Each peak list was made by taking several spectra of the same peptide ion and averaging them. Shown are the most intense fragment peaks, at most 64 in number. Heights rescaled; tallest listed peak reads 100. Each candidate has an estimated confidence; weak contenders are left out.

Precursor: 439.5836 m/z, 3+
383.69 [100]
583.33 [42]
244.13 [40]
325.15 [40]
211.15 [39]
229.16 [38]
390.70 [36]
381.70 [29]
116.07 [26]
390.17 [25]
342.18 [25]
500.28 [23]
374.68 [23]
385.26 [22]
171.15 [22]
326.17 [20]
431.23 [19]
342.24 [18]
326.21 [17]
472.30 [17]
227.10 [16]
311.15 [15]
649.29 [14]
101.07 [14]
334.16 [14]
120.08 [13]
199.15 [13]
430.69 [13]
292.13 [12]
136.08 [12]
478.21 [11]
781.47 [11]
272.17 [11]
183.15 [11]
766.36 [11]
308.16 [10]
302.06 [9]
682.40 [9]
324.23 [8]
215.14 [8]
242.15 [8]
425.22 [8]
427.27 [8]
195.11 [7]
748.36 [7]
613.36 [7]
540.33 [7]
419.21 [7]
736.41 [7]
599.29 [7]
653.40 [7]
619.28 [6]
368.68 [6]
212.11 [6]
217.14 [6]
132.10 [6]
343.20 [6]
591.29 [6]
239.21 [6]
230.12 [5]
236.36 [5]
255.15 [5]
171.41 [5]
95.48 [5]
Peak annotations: 101.07 [immonium Q], 136.08 [immonium Y], 255.15 [y2-NH3], 272.17 [y2], 292.13 [b2], 385.26 [y3], 478.21 [b3], 500.28 [y4], 591.29 [b4], 613.36 [y5]
Plausible peptides: {"YQWILIDLPR": "probable"}
Molecular formula: C64H97N15O15
Explained intensity: 12%
Bonds covered: 7 of 9
Taxon: Escherichia coli

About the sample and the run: Source organism: Escherichia coli. The peptide ions were fragmented by HCD.